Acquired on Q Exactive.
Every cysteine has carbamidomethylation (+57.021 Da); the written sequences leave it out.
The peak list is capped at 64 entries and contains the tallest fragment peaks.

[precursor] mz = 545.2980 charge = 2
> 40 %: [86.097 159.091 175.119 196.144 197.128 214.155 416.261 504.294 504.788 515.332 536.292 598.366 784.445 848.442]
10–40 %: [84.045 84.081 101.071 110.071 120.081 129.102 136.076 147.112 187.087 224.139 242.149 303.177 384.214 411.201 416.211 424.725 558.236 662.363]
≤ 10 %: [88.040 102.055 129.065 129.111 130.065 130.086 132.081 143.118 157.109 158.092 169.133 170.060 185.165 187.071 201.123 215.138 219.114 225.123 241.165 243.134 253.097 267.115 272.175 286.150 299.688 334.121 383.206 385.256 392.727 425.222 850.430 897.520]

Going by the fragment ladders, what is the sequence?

For the precursor at m/z 545.2980 in charge state 2+, the neutral mass is 1088.581 Da.

The y series is read from the C-terminus and starts from water plus a proton (19.018):
y1 175.119: +156.101 = R
y2 303.177: +128.058 = Q
y3 416.261: +113.084 = L/I
y4 515.332: +99.071 = V
y5 662.363: +147.031 = M(+15.99)
y6 848.442: +186.079 = W
Gap from the last y ion to MH+: 241.15 = a gap consistent with L/I + Q

Combined: {241.15}WM[Oxidation]VLQR. These steps give only the mass of each gap. Any L could be I.

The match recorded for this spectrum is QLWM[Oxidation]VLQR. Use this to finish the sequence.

- QL: calculated 241.143, observed 241.15
Calculated mass 1088.580 Da; observed 1088.581 Da.

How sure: confident, 99%
Fragment assignments: 175.119 [y1]; 303.177 [y2]; 416.261 [y3]; 515.332 [y4]; 662.363 [y5]; 848.442 [y6]; 424.725 [y6++]; 242.149 [b2]; 157.109 [y1-H2O]; 158.092 [y1-NH3]; 286.150 [y2-NH3]; 598.366 [y5-CH4SO]; 784.445 [y6-CH4SO]; 392.727 [y6-CH4SO++]; 416.211 [y6-NH3++]; 897.520 [y7-CH4SO]; 224.139 [b2-H2O]; 225.123 [b2-NH3]; 411.201 [b3-NH3]; 558.236 [b4-NH3]; 101.071 [a1]; 214.155 [a2]; 536.292 [parent-H2O++]; 334.121 [int(WM[Oxidation])]; 84.045 [immonium Q-NH3]; 86.097 [immonium L/I]; 129.111 [immonium R]; 159.091 [immonium W]; 425.222 [y6++ 13C]